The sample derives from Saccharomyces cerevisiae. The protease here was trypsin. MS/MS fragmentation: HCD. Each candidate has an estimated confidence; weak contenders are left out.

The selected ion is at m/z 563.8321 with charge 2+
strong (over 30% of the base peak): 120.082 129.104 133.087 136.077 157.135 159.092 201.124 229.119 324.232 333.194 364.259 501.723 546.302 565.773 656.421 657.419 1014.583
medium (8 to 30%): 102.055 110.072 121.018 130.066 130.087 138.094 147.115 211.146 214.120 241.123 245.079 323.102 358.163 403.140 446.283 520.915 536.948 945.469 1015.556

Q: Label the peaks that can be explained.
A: 102.055 is Imm-E, 129.104 is y1-H2O+, 130.087 is y1-NH3+, 147.115 is y1+, 159.092 is Imm-W, 201.124 is a2+, 229.119 is b2+, 324.232 is internal LPL, 333.194 is y2+, 358.163 is b3+, 446.283 is y3+, 656.421 is y5+

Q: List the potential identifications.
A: IDELPLLWK - 0.99

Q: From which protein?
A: Mitochondrial COX1 translation regulator PET309 (PET309, P32522), residues 791 to 799.

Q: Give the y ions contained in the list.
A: y1, y2, y3 and y5.